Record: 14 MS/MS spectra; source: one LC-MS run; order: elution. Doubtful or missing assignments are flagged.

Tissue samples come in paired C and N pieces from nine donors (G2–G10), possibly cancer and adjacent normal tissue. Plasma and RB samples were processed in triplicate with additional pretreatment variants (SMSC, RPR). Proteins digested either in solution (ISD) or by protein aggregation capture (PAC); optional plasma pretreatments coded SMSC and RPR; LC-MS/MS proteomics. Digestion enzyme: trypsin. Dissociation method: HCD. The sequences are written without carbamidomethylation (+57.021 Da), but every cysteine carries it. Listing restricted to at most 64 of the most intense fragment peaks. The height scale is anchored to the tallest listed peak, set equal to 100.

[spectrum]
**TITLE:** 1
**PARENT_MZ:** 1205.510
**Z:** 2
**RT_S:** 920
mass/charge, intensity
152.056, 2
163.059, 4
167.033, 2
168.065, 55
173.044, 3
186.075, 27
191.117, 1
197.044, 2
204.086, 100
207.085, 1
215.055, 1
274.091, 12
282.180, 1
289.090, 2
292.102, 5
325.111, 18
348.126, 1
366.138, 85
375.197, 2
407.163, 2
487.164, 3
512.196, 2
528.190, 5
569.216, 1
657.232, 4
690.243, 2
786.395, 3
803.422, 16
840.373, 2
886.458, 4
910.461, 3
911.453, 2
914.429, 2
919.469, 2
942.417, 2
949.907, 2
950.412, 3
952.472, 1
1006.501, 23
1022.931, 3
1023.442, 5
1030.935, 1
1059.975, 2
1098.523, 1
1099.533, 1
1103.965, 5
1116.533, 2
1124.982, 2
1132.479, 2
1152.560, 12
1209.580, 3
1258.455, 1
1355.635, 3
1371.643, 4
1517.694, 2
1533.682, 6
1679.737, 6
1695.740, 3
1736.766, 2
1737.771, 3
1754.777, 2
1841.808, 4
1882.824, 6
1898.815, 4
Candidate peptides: no reliable match

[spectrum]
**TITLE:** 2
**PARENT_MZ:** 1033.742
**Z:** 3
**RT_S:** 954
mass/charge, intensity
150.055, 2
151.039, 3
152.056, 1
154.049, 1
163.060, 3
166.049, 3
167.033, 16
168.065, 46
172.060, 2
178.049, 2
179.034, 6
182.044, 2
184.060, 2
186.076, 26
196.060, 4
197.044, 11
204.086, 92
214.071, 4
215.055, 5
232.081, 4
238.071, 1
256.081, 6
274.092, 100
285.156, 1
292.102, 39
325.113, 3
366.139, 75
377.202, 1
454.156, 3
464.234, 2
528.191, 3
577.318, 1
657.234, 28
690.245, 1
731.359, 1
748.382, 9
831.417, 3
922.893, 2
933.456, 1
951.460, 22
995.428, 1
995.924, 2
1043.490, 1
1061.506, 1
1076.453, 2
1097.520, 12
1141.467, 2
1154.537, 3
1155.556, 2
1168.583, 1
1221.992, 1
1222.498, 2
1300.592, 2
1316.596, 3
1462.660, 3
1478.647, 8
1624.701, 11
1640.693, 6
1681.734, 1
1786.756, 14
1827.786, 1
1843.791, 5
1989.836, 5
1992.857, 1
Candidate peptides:
  GN[+2350.8304]LSTEK [90%]
Assignments:
NeuAc-H2O: 274.092
HexNAc: 204.086
HexHexNAc: 366.139
HexNAc-2H2O: 168.065
NeuAc: 292.102
HexHexNAcNeuAc: 657.234
HexNAc-H2O: 186.076
Y1: 951.460
Y1+Fuc: 1097.520
Y0: 748.382
Y4: 1478.647
Y5: 1640.693
Hex2HexNAc: 528.191
Y3: 1316.596
Y2: 1154.537
Y2+Fuc: 1300.592
y4: 464.234
y5: 577.318
y3: 377.202
b3: 285.156

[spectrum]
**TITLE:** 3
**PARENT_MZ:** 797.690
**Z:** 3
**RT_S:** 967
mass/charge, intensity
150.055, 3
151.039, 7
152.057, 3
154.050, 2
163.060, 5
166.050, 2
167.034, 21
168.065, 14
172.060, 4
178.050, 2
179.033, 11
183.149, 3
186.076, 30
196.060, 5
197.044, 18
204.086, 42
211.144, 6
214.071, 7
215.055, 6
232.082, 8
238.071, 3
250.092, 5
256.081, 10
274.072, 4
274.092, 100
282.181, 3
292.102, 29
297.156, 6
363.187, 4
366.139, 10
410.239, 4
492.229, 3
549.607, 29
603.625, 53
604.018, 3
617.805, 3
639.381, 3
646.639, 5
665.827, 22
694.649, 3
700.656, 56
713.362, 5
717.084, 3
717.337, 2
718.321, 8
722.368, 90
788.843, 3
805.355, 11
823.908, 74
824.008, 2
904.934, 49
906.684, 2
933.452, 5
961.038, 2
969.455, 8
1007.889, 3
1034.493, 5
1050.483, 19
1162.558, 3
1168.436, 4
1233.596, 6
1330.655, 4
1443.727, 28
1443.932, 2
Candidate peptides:
  IPAQTKSPEETDK and O-linked sugar of composition HexNAc1Hex1NeuAc2 (+947.323 Da), position not fixed by the fragments [90%]
Assignments:
NeuAc-H2O: 274.092
Y0++: 722.368
Y1++: 823.908
HexNAc: 204.086
HexNAc-H2O: 186.076
NeuAc: 292.102
Y1+++: 549.607
Y0: 1443.727
y12++: 665.827
HexNAc-2H2O: 168.065
y7: 805.355
HexHexNAc: 366.139
y6: 718.321
y11: 1233.596
int. PAQ: 297.156
b2: 211.144
y8: 933.452
y9: 1034.493
y12: 1330.655
y3: 363.187
b4: 410.239
a2: 183.149
y10: 1162.558
y4: 492.229
b6: 639.381
b3: 282.181

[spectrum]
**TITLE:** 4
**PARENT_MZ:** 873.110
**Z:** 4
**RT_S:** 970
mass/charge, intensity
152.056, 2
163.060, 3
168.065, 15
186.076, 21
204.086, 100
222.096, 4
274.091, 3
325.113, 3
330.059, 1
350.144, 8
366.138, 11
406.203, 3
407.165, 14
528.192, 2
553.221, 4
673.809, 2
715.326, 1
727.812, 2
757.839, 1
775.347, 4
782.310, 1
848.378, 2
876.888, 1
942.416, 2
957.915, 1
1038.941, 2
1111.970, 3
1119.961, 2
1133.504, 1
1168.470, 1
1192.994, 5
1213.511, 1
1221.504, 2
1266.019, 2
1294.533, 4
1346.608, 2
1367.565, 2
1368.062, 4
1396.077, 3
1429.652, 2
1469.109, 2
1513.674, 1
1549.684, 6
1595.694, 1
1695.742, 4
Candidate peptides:
  NVTLHCTDGSSR plus an N-glycan near 2143 Da; its composition is open [90%]
Assignments:
HexNAc: 204.086
HexNAc-H2O: 186.076
HexNAc-2H2O: 168.065
HexHexNAc: 366.138
Y1: 1549.684
Y1++: 775.347
Y1+Fuc: 1695.742
y4: 406.203
Y0: 1346.608
Y5++: 1119.961
Y4++: 1038.941
Y1+Fuc++: 848.378
Hex2HexNAc: 528.192
Y0++: 673.809
y7: 782.310
Y2++: 876.888
y10: 1133.504
Y3++: 957.915

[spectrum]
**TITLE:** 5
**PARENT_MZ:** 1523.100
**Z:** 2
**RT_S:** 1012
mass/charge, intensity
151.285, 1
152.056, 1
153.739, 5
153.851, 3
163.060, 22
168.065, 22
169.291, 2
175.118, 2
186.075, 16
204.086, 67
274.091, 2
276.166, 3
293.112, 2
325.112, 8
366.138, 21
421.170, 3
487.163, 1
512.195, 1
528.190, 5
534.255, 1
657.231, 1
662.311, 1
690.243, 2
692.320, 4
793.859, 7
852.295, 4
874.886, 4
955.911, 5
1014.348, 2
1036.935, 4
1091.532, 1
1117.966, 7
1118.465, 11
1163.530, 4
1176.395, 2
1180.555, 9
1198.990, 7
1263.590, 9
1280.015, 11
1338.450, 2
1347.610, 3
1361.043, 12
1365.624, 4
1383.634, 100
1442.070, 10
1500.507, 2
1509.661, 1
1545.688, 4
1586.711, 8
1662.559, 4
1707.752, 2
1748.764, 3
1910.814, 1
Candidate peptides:
  YEQLQNETR with an N-glycan of about 1865 Da, composition not settled [90%]
Assignments:
Y1: 1383.634
HexNAc: 204.086
HexNAc-2H2O: 168.065
HexHexNAc: 366.138
HexNAc-H2O: 186.075
Y0: 1180.555
Y2: 1586.711
Y2++: 793.859
Hex2HexNAc: 528.190
Y4++: 955.911
Y3++: 874.886
Y1++: 692.320
Y5++: 1036.935
y2: 276.166
b3: 421.170
Y3: 1748.764
y1: 175.118
b2: 293.112
Y4: 1910.814
b4: 534.255
b5: 662.311

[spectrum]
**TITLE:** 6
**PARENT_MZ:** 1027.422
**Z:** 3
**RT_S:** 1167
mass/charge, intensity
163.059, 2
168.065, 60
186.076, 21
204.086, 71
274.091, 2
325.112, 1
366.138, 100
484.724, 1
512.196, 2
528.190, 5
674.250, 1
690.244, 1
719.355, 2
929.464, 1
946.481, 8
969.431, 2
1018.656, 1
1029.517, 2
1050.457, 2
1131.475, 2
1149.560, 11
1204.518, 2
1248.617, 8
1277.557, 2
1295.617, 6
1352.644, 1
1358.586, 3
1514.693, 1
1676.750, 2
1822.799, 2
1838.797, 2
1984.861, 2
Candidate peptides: not identified

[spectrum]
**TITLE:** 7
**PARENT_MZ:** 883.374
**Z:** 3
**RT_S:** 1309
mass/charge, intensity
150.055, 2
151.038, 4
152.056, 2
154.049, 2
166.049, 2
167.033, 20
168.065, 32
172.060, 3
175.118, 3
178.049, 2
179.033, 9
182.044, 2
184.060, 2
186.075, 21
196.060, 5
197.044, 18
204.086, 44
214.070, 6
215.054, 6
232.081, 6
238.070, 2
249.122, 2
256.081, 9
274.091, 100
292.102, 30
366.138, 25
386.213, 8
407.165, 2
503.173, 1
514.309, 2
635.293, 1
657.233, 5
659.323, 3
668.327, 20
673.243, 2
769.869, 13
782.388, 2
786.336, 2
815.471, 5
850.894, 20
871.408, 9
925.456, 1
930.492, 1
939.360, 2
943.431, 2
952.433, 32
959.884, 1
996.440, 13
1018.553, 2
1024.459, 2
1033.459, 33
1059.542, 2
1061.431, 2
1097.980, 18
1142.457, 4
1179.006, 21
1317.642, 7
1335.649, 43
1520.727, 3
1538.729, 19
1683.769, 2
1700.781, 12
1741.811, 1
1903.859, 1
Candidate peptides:
  EFEDSTLKPNR, carrying O-linked sugar of composition HexNAc2Hex2NeuAc2 (+1312.455 Da) at an undetermined site [90%]
Assignments:
NeuAc-H2O: 274.091
HexNAc: 204.086
Y0: 1335.649
HexNAc-2H2O: 168.065
NeuAc: 292.102
HexHexNAc: 366.138
HexNAc-H2O: 186.075
Y0++: 668.327
Y1: 1538.729
Y1++: 769.869
y3: 386.213
y7: 815.471
HexHexNAcNeuAc: 657.233
y1: 175.118
y9: 1059.542
a2: 249.122
y4: 514.309
y8: 930.492
b4-H2O: 503.173

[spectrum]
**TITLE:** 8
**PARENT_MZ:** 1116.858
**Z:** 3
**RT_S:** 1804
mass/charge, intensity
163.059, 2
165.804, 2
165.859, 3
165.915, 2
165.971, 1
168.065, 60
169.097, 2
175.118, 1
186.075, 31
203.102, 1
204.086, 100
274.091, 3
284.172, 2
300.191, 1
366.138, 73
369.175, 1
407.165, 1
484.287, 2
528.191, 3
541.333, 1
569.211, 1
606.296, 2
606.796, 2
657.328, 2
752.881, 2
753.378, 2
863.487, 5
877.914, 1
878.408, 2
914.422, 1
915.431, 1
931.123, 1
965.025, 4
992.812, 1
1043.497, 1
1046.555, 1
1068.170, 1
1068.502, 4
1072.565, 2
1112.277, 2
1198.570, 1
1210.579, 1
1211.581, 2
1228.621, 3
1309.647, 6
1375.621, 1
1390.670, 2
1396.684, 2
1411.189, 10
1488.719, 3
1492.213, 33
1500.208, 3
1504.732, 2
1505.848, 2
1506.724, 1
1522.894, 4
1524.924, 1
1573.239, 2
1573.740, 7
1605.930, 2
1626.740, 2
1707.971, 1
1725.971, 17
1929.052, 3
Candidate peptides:
  VVTVAALGTNISIHK plus an N-glycan near 1826 Da; its composition is open [90%]
Assignments:
HexNAc: 204.086
HexHexNAc: 366.138
HexNAc-2H2O: 168.065
HexNAc-H2O: 186.075
Y1: 1725.971
Y1++: 863.487
Y0: 1522.894
Y2++: 965.025
Y2: 1929.052
Hex2HexNAc: 528.191
y4: 484.287
y2: 284.172
b6: 541.333
b3: 300.191

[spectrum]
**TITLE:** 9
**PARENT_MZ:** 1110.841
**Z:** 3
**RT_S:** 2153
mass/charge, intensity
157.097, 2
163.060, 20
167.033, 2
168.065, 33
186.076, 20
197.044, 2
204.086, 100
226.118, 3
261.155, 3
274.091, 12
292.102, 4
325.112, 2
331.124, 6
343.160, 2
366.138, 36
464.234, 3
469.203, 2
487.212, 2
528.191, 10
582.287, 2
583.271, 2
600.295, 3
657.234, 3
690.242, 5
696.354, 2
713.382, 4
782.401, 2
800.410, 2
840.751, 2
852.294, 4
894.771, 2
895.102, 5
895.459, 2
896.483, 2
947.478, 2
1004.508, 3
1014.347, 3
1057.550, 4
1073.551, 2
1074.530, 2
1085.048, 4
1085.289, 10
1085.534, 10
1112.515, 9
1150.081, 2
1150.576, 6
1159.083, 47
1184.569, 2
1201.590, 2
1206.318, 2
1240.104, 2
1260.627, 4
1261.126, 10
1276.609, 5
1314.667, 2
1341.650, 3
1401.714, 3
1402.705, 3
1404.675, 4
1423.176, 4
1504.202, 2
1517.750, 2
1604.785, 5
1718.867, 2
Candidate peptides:
  GVTNDLLSIQGNTGPSWINK carrying about 1216 Da of N-glycan of unsettled composition [90%]
Assignments:
HexNAc: 204.086
Y1++: 1159.083
HexHexNAc: 366.138
HexNAc-2H2O: 168.065
HexNAc-H2O: 186.076
Hex2HexNAc: 528.191
Y2++ M+1: 1261.126
int. TND: 331.124
Y3+++ M+1: 895.102
Y0++: 1057.550
b7: 713.382
Y2++: 1260.627
Y3++: 1341.650
y2: 261.155
b6: 600.295
y13: 1401.714
Y3+++: 894.771
y12: 1314.667
b7-NH3: 696.354
y11-NH3: 1184.569
int. NDL: 343.160
y11: 1201.590
b8: 800.410
b5-H2O: 469.203
b8-H2O: 782.401
b5: 487.212
b6-NH3: 583.271
Y2+++: 840.751
b9-NH3: 896.483
b2: 157.097
b6-H2O: 582.287

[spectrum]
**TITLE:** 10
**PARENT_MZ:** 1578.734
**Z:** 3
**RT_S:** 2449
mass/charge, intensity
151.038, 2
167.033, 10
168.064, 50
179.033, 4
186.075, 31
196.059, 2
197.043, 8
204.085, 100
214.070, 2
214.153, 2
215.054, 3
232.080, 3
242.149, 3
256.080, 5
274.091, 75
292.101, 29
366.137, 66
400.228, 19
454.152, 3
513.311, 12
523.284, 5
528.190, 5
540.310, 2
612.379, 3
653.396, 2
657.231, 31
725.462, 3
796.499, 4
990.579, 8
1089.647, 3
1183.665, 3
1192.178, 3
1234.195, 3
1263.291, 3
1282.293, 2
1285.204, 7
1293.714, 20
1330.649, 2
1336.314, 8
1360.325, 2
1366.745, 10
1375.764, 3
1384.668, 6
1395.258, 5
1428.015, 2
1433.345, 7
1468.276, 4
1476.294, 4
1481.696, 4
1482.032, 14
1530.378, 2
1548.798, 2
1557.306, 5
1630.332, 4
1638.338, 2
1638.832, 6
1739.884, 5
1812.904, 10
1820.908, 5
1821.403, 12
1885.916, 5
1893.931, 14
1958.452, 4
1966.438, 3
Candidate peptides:
  QLINALQIN[+2350.8304]NTAVGHALVLPAGR [90%]
Assignments:
HexNAc: 204.085
NeuAc-H2O: 274.091
HexHexNAc: 366.137
HexNAc-2H2O: 168.064
HexNAc-H2O: 186.075
HexHexNAcNeuAc: 657.231
NeuAc: 292.101
Y1++: 1293.714
y4: 400.228
y5: 513.311
Y1+Fuc++: 1366.745
y10: 990.579
Y5++ M+1: 1638.832
b5-NH3: 523.284
Hex2HexNAc: 528.190
Y4++: 1557.306
Y2++: 1395.258
Y2+Fuc++: 1468.276
y8: 796.499
y7: 725.462
y6: 612.379
y14: 1375.764
Y0++: 1192.178
b2: 242.149
y11: 1089.647
Y5++: 1638.338
a2: 214.153
b5: 540.310
b6: 653.396

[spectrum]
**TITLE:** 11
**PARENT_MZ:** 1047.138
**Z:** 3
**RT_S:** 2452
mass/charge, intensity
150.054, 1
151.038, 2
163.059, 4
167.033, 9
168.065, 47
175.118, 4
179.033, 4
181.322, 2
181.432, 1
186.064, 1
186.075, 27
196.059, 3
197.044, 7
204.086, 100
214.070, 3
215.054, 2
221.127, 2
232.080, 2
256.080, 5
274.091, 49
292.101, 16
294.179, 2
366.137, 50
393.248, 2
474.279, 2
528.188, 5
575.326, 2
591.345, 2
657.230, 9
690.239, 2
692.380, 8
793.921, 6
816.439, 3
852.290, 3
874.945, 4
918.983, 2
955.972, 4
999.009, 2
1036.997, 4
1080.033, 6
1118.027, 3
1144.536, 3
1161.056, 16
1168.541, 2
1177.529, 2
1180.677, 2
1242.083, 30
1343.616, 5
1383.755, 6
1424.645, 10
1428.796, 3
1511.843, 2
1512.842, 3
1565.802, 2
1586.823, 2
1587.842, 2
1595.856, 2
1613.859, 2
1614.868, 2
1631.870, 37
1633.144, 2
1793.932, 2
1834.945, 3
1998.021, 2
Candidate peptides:
  FTPPVVN[+1710.5977]VTWLR [90%]
Assignments:
HexNAc: 204.086
HexHexNAc: 366.137
NeuAc-H2O: 274.091
HexNAc-2H2O: 168.065
Y1: 1631.870
HexNAc-H2O: 186.075
Y5++: 1161.056
NeuAc: 292.101
HexHexNAcNeuAc: 657.230
Y4++: 1080.033
Hex2HexNAc: 528.188
y1: 175.118
Y2: 1834.945
Y1++: 816.439
Y0: 1428.796
a2: 221.127
y3: 474.279
y10: 1180.677
int. PPVV: 393.248
Y3++: 999.009
y4: 575.326
int. PPV: 294.179

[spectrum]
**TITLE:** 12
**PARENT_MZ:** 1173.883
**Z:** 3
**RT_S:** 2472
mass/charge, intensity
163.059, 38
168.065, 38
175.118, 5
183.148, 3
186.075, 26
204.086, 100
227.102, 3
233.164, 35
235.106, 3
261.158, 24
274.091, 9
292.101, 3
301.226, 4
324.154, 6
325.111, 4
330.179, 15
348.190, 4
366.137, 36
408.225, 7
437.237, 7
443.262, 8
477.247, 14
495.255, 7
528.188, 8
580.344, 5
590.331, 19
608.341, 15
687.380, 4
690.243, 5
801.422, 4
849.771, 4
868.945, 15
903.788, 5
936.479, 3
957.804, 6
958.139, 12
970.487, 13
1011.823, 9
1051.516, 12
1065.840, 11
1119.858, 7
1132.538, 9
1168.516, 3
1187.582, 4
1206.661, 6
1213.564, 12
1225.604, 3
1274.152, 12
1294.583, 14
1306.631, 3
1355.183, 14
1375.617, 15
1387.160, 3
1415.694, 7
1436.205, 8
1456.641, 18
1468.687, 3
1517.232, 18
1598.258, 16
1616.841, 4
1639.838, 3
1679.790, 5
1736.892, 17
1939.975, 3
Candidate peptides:
  FIFSLPPEIIHNPNFTVR, glycosylated (about 1378 Da of glycan, composition uncertain) [90%]
Assignments:
HexNAc: 204.086
HexNAc-2H2O: 168.065
HexHexNAc: 366.137
a2: 233.164
HexNAc-H2O: 186.075
b2: 261.158
b5-H2O: 590.331
Y5++: 1517.232
b5: 608.341
int. IFS-H2O: 330.179
Y3++: 1355.183
b4-H2O: 477.247
Y2++: 1274.152
Y4+++ M+1: 958.139
Y5+++: 1011.823
Y4++: 1436.205
Hex2HexNAc: 528.188
int. LPPE: 437.237
b4: 495.255
b3: 408.225
Y4+++: 957.804
int. PPE: 324.154
a5: 580.344
Y3+++: 903.788
y1: 175.118
int. IFS: 348.190
b14-H2O++: 801.422
Y2+++: 849.771
b6-H2O: 687.380
int. FS: 235.106
int. PE: 227.102

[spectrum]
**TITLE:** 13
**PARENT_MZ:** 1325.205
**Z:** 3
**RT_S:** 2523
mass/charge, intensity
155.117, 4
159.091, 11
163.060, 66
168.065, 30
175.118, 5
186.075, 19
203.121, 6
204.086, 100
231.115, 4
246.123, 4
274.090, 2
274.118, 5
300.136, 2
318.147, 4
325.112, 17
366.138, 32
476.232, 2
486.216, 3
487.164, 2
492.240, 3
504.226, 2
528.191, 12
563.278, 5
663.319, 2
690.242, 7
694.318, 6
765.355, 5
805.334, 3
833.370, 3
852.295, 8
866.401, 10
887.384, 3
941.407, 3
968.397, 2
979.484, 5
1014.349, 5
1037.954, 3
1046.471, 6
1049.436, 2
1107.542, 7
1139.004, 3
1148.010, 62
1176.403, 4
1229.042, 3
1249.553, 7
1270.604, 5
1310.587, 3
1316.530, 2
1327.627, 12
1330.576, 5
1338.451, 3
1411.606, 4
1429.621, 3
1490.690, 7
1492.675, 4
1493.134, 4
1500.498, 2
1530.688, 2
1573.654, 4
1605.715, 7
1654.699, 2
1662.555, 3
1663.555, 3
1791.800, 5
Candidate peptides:
  VMSWWDYGYQITAMANR, glycosylated (about 1882 Da of glycan, composition uncertain) [90%]
Assignments:
HexNAc: 204.086
Y1++: 1148.010
HexHexNAc: 366.138
HexNAc-2H2O: 168.065
HexNAc-H2O: 186.075
Hex2HexNAc: 528.191
Imm-W: 159.091
Y2++: 1249.553
Y0++: 1046.471
a2: 203.121
int. SW: 274.118
y1: 175.118
Y3++: 1330.576
y4++: 246.123
b2: 231.115
b3: 318.147
b11-H2O: 1411.606
b11: 1429.621
Y3+++: 887.384
b6: 805.334
Y2+++: 833.370
Y4+++: 941.407
b4-H2O: 486.216
b7: 968.397
a4: 476.232
y6: 663.319
b4: 504.226
b3-H2O: 300.136
NeuAc-H2O: 274.090
b10: 1316.530

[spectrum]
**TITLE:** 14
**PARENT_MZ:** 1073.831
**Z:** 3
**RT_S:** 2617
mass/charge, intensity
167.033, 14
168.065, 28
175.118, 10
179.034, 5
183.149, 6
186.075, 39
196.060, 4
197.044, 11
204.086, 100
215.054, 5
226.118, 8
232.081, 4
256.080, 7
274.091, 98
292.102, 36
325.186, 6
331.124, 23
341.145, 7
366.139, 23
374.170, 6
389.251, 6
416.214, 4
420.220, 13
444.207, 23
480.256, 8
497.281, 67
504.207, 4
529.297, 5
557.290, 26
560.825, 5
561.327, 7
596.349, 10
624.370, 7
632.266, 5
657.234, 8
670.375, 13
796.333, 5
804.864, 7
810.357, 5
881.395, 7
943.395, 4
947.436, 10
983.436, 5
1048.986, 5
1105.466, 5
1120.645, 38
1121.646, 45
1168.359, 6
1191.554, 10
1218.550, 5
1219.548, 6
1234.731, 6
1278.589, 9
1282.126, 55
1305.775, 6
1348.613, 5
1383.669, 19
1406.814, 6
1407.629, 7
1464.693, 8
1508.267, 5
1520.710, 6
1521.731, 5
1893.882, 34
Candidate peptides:
  SDQLILPFELESPNVATSSDSGTR plus O-linked sugar of composition HexNAc1Hex1NeuAc1 (+656.228 Da), site not determined [90%]
Assignments:
HexNAc: 204.086
NeuAc-H2O: 274.091
Y0++: 1282.126
HexNAc-H2O: 186.075
NeuAc: 292.102
y18: 1893.882
HexNAc-2H2O: 168.065
b5: 557.290
b4: 444.207
HexHexNAc: 366.139
b3: 331.124
Y1++: 1383.669
b6: 670.375
y4: 420.220
y12: 1191.554
y1: 175.118
y18++: 947.436
y13: 1278.589
HexHexNAcNeuAc: 657.234
y9: 881.395
y14: 1407.629
y15: 1520.710
int. PFE: 374.170
a5: 529.297
y8: 810.357
a4: 416.214